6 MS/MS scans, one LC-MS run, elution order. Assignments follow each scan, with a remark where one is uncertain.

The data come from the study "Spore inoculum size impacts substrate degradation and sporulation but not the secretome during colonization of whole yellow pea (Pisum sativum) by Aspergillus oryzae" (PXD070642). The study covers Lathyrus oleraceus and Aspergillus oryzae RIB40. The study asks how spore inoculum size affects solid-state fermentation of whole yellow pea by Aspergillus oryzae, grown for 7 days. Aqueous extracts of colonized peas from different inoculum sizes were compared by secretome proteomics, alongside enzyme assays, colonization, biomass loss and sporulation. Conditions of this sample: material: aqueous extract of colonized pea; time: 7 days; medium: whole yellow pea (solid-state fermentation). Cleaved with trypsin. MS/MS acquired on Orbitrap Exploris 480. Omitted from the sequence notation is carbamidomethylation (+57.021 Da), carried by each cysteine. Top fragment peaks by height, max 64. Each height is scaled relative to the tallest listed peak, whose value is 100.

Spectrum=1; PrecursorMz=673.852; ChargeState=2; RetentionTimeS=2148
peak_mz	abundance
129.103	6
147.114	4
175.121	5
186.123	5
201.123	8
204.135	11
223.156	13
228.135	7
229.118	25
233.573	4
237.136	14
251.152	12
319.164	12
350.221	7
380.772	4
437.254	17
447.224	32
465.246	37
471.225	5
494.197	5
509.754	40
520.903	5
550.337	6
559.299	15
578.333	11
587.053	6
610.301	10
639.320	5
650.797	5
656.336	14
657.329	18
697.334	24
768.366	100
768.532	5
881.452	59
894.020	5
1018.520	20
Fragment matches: y1 +R at 175.12 | y6 at 610.30 | y7 +S at 697.33 | y8 +A at 768.37 | y9 +I at 881.45 | y10 +H at 1018.52 | y10^2 at 509.75 | y11^2 +V at 559.30 | b2 +VE at 229.12 | b4 +VH at 465.25 | b5 +I at 578.33 | a2 at 201.12 | a4 at 437.25 | a5 at 550.34 | int(HI-CO) at 223.16 | int(VH) at 237.14 | int(HI) at 251.15 | int(VHI) at 350.22
Sequences that fit:
1) VEVHIASGSSGFR picked at isotope +1 0.99
Calculated monoisotopic mass: 1344.6786 Da | Precursor neutral mass: 1345.689 Da (M+1 peak) | Order not shown by the fragments: V1-E2, G8-F12

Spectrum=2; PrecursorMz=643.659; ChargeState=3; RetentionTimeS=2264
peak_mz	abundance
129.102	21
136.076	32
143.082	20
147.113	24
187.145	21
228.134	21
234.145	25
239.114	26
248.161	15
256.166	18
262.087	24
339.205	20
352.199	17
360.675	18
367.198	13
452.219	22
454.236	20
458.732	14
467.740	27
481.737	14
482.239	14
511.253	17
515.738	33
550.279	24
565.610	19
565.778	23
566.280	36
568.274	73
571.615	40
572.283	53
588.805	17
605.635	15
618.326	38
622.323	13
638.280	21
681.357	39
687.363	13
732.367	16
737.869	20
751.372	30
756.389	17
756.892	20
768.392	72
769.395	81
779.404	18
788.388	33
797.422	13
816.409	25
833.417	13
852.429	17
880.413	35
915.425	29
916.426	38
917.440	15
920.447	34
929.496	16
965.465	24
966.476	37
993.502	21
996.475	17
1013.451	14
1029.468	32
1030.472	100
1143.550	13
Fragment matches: y1 +K at 147.11 | y2 +T at 248.16 | y4 +GM[Oxidation] at 452.22 | y6 +AD at 638.28 | y7 +L at 751.37 | y8 +E at 880.41 | y9 +L at 993.50 | y10^2 +H at 565.78 | y11^2 +I at 622.32 | y14^2 +GSS at 737.87 | y15^2 +T at 788.39 | y16^3 +H at 571.62 | b3 +LTH at 352.20 | b8 at 797.42 | b9^2 +H at 467.74 | b11^2 +LE at 588.81 | y1-H2O at 129.10 | y8-CH4SO at 816.41 | y9-CH4SO at 929.50 | y15-CH4SO^2 at 756.39 | b8-H2O at 779.40 | b9-H2O^2 at 458.73 | a2 at 187.15 | y10^2+i at 566.28 | y15-CH4SO^2+i at 756.89
Sequences that fit:
1) LTHTGSSIHLELADGM[Oxidation]TK picked at isotope +2 0.99
Calculated monoisotopic mass: 1925.9517 Da | Precursor neutral mass: 1927.955 Da (M+2 peak) | Order not shown by the fragments: L1-T2, G5-S7, A13-D14, G15-M16

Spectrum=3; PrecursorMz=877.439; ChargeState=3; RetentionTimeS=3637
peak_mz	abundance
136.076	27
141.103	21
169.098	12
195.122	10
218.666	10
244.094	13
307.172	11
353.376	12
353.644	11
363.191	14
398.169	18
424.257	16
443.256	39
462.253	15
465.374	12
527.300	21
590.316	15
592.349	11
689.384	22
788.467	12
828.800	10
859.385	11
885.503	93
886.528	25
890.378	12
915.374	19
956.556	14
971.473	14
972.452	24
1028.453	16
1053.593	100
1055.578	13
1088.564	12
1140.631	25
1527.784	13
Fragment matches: y3 +ESK at 363.19 | y4 +V at 462.25 | y5 +Q at 590.32 | y6 +V at 689.38 | y7 +V at 788.47 | y8 +P at 885.50 | y8^2 at 443.26 | y9 +A at 956.56 | y10 +P at 1053.59 | y10^2 at 527.30 | y11 +S at 1140.63 | y15 at 1527.78 | b2 +EN at 244.09 | b4-H2O at 398.17 | b9-H2O at 971.47 | b9-NH3 at 972.45 | int(PA-CO) at 141.10 | int(PA) at 169.10 | int(PVVQ) at 424.26 | int(PAPVVQ) at 592.35
Sequences that fit:
1) ENATFAQQVIGNDTSPAPVVQVESK picked at isotope +1 0.80
Precursor neutral mass: 2629.295 Da (M+1 peak)

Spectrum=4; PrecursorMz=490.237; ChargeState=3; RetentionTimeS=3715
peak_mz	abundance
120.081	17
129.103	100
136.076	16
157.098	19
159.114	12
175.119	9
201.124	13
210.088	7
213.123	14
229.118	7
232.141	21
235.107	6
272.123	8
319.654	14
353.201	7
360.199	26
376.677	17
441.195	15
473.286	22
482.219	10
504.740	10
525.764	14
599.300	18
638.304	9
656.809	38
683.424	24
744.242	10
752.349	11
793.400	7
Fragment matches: y1 +R at 175.12 | y2 +G at 232.14 | y3 +Q at 360.20 | y4 +L at 473.29 | y6 +PL at 683.42 | y9^2 +TE[Cation:Na]D at 525.76 | y10^2 +F at 599.30 | y11^2 +D at 656.81 | b2 +GV at 157.10 | b3 +D at 272.12 | a2 at 129.10 | F immonium at 120.08
Sequences that fit:
1) GVDFTEDPLLQGR with a sodium ion in place of a proton (+21.982 Da) (unlocalised) 0.90
Precursor neutral mass: 1467.689 Da

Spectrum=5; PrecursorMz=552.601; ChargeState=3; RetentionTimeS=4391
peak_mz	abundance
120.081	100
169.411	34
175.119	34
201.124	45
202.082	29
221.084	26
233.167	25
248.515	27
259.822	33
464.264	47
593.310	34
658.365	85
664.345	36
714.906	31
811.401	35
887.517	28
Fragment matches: y1 +R at 175.12 | y4 +AFA at 464.26 | y5 +E at 593.31 | y6 +A at 664.35 | y7 +F at 811.40 | a2 at 233.17 | F immonium at 120.08
Sequences that fit:
1) FLENPDQFAEAFAR picked at isotope +1 0.90
Calculated monoisotopic mass: 1653.7787 Da | Precursor neutral mass: 1654.781 Da (M+1 peak) | Order not shown by the fragments: F1-Q7, A11-A13

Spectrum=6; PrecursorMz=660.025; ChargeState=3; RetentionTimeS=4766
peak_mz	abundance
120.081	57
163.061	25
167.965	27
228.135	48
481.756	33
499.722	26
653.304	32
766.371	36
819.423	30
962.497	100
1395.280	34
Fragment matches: y6 at 766.37 | y8 +PV at 962.50 | y8^2 at 481.76 | b2 +VQ at 228.14 | F immonium at 120.08
Sequences that fit:
1) VQVLFSQLTPVLEGYER 0.60
Precursor neutral mass: 1977.053 Da